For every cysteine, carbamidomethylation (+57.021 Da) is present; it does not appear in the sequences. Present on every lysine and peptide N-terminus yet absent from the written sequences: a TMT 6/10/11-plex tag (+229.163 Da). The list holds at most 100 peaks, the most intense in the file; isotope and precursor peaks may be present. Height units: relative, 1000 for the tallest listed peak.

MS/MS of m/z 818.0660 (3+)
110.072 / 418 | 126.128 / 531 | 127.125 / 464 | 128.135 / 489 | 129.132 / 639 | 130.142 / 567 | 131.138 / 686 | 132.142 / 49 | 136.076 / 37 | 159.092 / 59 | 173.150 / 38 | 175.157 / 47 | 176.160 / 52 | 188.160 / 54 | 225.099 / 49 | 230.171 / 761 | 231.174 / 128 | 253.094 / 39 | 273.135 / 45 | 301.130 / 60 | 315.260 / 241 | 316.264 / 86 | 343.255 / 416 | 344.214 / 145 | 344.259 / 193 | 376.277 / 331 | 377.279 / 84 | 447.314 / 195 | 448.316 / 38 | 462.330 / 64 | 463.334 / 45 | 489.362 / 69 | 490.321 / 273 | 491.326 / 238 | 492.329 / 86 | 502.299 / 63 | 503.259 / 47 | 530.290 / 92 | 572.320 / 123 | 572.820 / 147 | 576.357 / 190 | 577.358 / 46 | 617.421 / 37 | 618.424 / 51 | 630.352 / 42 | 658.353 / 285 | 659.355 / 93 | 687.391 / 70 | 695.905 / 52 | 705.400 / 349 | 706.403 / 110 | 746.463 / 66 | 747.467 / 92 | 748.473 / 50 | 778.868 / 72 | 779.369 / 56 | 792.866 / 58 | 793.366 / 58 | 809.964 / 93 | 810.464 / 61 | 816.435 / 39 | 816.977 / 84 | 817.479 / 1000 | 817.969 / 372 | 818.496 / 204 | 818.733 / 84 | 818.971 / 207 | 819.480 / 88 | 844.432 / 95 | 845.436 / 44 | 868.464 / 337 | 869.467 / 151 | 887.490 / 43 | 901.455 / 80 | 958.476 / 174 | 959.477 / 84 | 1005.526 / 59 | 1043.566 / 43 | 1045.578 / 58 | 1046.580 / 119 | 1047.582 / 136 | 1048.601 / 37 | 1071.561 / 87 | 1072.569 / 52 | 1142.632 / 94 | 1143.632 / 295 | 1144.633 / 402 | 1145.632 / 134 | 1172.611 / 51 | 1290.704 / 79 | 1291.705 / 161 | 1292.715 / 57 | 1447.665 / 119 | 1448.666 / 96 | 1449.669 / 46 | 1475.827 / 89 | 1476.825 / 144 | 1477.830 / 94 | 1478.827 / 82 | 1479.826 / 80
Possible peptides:
1. NWQWGGLTCDHYEEAK (confidence 99%)
PTMs: only the fixed ones
Chemical formula: C104[13C]8H160N26[15N]2O32S
Calculated mass: 2451.1683 Da
Explained intensity: 55%
Bonds covered: 14 of 15
Neutral mass: 2451.176 Da
Order taken from the database: C9-D10
Peaks accounted for:
- imm(H), 110.072
- reporter ion, 126.128
- reporter ion, 127.125
- reporter ion, 128.135
- reporter ion, 129.132
- reporter ion, 130.142
- reporter ion, 131.138
- reporter ion iso1, 132.142
- imm(Y), 136.076
- imm(W), 159.092
- intact tag, 230.171
- intact tag iso1, 231.174
- WGG internal, 301.130
- b1, 344.214
- y1, 376.277
- y1 iso1, 377.279
- y2, 447.314
- y2 iso1, 448.316
- a2, 502.299
- b2, 530.290
- y3, 576.357
- y3 iso1, 577.358
- a3, 630.352
- b3, 658.353
- b3 iso1, 659.355
- y4-H2O, 687.391
- y4, 705.400
- y4 iso1, 706.403
- b11++, 792.866
- b11++ iso1, 793.366
- a4, 816.435
- b4, 844.432
- b4 iso1, 845.436
- y5, 868.464
- y5 iso1, 869.467
- b5, 901.455
- b6, 958.476
- b6 iso1, 959.477
- y6, 1005.526
- a7, 1043.566
- b7, 1071.561
- b7 iso1, 1072.569
- b8, 1172.611
- b10, 1447.665
- b10 iso1, 1448.666
- b10 iso2, 1449.669

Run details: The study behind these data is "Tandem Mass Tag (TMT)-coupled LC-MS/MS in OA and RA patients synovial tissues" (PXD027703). Species of origin: Homo sapiens. Conditions of this sample: run type: fraction series; material: synovial tissue; mixed groups: rheumatoid arthritis pools and osteoarthritis pools; extract: high pH reversed-phase peptide fraction. Digestion enzyme: trypsin. Fragmentation by HCD; spectra measured on Q Exactive.